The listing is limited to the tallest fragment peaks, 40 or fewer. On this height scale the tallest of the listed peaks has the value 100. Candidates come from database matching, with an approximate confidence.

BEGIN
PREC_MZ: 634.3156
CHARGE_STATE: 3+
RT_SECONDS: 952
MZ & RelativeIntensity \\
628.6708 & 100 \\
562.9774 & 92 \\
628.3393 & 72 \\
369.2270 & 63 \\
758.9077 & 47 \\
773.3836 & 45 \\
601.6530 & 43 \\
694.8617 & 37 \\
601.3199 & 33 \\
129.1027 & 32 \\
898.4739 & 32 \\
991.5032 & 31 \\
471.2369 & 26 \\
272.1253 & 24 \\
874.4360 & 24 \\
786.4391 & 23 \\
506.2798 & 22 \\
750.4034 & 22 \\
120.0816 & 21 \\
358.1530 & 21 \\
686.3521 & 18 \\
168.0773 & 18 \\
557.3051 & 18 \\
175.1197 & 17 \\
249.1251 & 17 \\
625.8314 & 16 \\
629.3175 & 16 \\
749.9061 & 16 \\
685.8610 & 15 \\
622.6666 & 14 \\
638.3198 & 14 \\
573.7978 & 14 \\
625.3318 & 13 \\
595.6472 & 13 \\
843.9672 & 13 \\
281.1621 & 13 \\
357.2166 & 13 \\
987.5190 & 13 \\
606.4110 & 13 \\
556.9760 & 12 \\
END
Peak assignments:
y1-H2O 129.1027
y7 786.4391
Leading candidate: DWRAGETEAVPGRTMPK (tentative)
Precursor neutral mass: 1899.925 Da

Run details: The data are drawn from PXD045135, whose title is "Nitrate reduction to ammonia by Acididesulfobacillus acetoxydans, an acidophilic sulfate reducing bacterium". Sampled organism(s): Acididesulfobacillus acetoxydans. Sample details: strain: DSM 29876; material: cells; medium: anoxic basal medium with glycerol and yeast extract; time: mid-exponential phase; treatment: nitrate as electron acceptor (20 mM nitrate). The sample was digested using trypsin. MS instrument: Orbitrap Exploris 480 | fragmentation: HCD.